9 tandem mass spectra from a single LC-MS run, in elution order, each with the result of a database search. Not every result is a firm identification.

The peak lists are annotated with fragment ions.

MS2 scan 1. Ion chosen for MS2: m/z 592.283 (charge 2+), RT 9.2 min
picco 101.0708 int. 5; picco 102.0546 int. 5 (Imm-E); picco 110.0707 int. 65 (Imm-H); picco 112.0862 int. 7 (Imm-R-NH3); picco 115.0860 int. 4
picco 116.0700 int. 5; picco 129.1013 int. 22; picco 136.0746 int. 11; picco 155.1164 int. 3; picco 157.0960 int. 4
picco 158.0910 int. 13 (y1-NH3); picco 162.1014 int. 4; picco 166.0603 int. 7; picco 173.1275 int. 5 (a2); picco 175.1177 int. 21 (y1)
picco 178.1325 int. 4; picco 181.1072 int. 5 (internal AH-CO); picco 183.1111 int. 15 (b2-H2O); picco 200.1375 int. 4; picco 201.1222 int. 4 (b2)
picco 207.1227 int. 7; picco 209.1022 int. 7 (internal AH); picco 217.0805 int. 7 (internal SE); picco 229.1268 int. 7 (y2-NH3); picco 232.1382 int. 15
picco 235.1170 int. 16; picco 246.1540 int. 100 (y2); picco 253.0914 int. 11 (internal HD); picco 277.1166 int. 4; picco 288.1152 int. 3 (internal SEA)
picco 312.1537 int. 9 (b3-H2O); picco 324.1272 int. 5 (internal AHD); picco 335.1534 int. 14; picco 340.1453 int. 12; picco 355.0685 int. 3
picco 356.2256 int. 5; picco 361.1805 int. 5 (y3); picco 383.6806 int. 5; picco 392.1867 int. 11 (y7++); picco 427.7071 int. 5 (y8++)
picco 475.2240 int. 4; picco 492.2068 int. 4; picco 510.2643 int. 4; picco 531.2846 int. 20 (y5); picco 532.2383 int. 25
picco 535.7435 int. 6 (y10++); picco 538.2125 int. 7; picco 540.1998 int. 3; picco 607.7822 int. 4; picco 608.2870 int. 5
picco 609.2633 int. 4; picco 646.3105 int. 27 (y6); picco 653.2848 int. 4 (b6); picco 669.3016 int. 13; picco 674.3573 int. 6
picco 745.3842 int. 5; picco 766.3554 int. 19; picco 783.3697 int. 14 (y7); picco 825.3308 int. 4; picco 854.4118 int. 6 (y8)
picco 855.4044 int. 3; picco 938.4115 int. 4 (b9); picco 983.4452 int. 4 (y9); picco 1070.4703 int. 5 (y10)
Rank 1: ISEAHDAVDAR
Probability correct: 99%
Not ruled out: none found
Share of listed intensity explained: 60%; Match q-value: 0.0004

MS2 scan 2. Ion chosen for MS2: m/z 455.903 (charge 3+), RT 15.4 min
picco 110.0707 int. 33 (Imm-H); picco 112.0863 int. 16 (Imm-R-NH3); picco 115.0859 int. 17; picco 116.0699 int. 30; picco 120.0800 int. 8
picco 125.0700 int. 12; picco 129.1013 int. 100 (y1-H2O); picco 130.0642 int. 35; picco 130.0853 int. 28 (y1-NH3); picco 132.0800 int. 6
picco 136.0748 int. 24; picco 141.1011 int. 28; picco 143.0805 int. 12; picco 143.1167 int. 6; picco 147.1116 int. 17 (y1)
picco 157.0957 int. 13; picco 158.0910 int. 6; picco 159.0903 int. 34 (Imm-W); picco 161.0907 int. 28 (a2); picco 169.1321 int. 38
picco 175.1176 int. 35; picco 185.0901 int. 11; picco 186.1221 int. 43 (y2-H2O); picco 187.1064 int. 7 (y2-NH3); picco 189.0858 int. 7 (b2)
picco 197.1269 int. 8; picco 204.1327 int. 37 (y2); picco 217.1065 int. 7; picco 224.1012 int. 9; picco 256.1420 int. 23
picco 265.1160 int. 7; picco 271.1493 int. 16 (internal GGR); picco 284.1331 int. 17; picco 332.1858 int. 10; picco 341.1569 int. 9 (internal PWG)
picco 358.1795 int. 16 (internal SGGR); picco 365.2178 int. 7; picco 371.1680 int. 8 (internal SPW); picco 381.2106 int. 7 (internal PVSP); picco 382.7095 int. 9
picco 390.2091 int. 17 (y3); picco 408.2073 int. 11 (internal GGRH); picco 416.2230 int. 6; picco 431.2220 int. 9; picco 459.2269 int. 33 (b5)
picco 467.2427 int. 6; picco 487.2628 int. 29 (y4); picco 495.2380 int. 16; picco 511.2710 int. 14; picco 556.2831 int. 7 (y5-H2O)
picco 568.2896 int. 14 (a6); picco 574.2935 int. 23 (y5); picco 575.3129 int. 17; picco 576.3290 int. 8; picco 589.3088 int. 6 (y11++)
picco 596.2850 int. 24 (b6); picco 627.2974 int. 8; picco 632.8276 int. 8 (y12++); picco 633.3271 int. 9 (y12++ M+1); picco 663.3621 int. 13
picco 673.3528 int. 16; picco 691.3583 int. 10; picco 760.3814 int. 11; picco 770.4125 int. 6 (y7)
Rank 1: TSGGRHPVSPWGK
Probability correct: 99%
Not ruled out: none found
Share of listed intensity explained: 54%; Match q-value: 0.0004

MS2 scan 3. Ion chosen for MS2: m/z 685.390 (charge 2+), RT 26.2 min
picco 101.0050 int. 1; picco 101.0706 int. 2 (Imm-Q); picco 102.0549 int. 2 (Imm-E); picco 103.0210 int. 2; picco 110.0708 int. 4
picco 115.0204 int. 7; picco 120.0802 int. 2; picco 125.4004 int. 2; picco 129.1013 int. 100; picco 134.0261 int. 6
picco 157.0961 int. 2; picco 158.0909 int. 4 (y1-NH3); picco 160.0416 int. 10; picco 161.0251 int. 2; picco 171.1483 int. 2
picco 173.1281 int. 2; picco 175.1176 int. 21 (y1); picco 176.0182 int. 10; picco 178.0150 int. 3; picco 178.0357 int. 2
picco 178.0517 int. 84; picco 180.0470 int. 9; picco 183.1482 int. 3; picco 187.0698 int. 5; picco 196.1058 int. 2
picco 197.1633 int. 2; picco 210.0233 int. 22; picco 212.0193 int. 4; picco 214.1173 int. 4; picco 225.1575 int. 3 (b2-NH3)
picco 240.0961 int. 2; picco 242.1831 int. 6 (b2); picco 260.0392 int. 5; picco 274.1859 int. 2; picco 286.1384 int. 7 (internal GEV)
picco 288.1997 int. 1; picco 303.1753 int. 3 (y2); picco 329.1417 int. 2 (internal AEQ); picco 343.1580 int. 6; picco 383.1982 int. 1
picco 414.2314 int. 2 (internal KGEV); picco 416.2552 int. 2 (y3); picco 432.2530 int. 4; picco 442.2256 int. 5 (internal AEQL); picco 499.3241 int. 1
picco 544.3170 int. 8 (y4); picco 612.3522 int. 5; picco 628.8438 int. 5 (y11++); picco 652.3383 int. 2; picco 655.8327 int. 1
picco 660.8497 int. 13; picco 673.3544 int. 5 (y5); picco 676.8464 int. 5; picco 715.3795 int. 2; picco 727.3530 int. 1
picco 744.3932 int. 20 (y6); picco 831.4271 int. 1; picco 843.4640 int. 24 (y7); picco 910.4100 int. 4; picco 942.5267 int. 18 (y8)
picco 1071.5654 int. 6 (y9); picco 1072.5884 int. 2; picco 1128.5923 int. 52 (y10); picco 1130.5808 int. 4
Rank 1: LKGEVVAEQLQR
Probability correct: 99%
Not ruled out: none found
Share of listed intensity explained: 36%; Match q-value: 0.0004

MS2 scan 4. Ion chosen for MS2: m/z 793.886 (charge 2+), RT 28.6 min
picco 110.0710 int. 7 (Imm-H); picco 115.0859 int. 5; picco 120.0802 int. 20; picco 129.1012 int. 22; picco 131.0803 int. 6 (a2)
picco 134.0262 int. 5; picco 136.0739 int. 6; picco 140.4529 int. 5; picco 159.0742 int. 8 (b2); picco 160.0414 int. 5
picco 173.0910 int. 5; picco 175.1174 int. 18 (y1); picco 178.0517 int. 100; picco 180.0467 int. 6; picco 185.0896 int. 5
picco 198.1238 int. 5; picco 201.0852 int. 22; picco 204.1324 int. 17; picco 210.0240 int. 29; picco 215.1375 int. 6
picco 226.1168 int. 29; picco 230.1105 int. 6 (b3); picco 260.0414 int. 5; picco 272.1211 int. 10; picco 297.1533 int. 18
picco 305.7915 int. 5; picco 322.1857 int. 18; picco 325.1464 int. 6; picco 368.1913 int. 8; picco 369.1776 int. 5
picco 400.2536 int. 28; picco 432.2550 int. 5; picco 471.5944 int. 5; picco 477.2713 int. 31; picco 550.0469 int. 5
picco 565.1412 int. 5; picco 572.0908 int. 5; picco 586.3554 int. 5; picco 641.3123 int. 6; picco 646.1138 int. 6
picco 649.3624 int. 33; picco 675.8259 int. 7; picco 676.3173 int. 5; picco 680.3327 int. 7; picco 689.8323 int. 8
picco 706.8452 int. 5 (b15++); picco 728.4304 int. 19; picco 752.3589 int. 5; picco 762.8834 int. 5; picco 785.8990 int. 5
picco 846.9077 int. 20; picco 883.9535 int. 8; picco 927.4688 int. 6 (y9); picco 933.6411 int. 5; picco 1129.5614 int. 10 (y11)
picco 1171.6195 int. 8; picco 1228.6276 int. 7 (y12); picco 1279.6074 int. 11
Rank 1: SAAEVTTALSEAHSGR
Probability correct: 90%
Not ruled out: none found
Share of listed intensity explained: 11%; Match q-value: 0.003

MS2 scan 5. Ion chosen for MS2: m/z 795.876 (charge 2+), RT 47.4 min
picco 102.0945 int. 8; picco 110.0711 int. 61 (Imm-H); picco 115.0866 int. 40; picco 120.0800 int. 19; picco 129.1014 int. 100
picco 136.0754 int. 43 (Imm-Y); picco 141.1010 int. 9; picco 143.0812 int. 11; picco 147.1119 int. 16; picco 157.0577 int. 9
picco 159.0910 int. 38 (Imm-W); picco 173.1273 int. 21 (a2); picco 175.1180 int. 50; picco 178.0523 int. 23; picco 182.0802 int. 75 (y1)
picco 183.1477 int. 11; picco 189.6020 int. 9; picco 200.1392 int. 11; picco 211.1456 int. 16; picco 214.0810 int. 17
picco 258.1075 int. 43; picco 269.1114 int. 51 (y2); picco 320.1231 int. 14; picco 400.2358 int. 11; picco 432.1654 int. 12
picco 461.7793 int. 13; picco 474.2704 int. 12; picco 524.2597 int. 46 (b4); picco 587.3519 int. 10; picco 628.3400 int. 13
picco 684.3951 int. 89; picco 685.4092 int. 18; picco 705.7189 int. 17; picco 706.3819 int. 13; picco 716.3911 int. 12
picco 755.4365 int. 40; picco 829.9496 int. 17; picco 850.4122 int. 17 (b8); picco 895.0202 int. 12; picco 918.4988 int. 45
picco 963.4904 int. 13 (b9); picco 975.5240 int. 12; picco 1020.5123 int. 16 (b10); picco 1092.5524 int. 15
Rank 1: TVWHPTGALGASGSSY
Probability correct: 90%
Not ruled out: none found
Share of listed intensity explained: 33%; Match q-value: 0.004

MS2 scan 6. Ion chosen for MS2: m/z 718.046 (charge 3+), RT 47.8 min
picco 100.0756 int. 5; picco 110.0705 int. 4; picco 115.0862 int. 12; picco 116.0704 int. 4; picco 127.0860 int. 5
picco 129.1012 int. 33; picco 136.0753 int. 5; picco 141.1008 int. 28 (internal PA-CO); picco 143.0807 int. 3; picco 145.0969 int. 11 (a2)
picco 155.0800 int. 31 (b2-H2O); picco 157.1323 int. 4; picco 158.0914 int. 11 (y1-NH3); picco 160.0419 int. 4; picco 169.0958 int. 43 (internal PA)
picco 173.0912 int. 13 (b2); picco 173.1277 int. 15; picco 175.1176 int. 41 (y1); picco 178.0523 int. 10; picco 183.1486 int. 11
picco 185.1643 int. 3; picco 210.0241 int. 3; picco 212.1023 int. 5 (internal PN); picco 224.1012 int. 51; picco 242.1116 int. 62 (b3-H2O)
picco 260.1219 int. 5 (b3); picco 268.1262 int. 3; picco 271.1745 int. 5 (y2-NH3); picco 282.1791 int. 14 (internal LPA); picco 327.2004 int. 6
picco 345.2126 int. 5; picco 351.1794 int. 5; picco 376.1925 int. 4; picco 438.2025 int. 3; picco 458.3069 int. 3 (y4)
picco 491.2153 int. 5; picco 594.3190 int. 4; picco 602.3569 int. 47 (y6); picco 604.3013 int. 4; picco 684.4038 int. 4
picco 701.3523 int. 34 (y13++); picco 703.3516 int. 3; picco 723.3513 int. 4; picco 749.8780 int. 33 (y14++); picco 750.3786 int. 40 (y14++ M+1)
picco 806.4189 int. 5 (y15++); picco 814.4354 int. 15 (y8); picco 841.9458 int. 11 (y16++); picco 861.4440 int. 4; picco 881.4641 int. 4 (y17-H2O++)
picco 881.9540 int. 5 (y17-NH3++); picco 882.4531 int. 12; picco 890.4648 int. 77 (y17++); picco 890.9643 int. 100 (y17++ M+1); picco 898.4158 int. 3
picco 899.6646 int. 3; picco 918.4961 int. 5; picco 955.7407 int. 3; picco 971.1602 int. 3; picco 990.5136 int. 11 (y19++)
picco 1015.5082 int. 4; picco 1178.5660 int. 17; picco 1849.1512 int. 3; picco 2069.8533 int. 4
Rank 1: ATSLPALPNSRTEPDGSAVIR
Probability correct: 99%
Not ruled out: none found
Share of listed intensity explained: 70%; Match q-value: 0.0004

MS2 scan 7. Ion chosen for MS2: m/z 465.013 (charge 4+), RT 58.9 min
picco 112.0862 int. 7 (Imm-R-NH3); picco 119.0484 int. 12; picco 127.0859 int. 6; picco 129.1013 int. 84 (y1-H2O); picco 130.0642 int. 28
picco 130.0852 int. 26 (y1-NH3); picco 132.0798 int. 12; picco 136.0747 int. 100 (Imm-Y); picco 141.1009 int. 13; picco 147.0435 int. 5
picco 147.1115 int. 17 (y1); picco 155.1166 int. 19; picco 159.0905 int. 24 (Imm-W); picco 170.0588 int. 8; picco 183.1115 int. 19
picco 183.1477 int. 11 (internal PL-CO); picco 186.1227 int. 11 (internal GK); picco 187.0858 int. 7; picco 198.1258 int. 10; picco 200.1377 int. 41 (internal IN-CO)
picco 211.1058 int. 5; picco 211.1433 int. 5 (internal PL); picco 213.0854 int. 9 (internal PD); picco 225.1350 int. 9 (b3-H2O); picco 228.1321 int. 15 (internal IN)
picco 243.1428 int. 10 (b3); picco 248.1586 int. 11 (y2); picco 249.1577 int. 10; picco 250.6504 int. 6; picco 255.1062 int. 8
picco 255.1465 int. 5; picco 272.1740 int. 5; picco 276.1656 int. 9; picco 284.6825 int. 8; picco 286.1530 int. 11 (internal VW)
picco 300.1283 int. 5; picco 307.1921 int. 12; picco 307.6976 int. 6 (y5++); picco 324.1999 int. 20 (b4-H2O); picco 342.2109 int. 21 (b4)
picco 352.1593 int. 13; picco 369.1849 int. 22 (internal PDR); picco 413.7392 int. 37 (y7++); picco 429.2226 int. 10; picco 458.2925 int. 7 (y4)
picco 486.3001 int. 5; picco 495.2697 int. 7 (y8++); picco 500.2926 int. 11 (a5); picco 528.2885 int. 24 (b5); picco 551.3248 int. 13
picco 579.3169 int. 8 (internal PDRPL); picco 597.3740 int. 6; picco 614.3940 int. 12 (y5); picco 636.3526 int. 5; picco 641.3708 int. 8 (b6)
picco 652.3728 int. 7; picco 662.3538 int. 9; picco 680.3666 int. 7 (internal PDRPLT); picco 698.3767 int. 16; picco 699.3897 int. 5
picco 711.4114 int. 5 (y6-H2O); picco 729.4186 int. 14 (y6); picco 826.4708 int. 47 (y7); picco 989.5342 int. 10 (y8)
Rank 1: GGKVWINIYPDRPLTK
Probability correct: 99%
Not ruled out: none found
Share of listed intensity explained: 68%; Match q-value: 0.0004

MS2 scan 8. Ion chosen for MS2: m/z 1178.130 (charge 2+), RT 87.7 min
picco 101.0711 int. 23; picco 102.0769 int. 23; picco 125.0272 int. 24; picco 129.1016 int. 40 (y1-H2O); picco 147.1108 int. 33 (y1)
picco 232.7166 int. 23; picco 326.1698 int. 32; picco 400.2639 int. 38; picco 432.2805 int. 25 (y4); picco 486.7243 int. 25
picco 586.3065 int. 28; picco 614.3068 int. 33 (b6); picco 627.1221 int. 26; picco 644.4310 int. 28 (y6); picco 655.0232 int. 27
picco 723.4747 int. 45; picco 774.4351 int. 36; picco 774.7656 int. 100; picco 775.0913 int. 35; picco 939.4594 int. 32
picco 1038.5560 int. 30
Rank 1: KLGADEPLDAGVLTTDDVIATIK
Probability correct: 60%
Not ruled out: none found

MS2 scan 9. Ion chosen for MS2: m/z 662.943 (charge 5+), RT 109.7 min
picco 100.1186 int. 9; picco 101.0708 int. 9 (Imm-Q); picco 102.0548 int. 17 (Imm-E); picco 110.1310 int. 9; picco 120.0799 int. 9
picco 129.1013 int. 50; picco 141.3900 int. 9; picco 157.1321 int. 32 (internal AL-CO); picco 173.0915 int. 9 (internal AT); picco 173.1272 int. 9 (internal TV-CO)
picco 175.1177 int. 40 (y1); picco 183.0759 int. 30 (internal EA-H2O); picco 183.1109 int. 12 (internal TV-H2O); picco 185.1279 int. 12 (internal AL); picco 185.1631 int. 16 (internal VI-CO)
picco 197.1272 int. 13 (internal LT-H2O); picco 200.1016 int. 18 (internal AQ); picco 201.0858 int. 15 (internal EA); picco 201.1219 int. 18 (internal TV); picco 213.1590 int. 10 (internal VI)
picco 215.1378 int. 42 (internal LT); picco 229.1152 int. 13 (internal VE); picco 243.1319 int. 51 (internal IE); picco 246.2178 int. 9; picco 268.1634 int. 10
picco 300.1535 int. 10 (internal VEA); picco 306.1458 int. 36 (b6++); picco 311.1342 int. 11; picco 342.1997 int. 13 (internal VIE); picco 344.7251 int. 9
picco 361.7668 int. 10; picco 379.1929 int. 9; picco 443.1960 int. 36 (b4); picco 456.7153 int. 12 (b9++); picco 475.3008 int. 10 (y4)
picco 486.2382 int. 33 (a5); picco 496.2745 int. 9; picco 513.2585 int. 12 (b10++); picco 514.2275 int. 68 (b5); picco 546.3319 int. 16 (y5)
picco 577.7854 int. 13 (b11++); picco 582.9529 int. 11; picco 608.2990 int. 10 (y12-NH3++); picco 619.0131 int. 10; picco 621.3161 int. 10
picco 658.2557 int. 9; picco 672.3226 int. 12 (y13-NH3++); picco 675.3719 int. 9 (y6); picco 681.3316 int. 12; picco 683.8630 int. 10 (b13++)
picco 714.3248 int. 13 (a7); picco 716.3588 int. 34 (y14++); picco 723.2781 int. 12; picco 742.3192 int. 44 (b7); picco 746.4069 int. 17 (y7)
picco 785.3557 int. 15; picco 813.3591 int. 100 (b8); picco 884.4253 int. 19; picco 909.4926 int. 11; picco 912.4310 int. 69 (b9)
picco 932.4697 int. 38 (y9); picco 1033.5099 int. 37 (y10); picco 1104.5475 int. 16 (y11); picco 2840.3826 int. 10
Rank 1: RGDNAPMAVIELVEALTVAQQATGEAEAATKR
Probability correct: 99%
Not ruled out: none found
Share of listed intensity explained: 79%; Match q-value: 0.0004

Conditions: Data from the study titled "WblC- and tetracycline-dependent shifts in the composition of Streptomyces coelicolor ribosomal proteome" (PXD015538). The material is from Streptomyces coelicolor A3(2). Sample conditions: strain: A3(2); material: 70S ribosome fraction; genotype: wblC deletion mutant; treatment: tetracycline; dose: 0.25 µg/ml; time: 2 h. The peptides result from digestion with trypsin. Instrument: Q Exactive (fragmentation by HCD).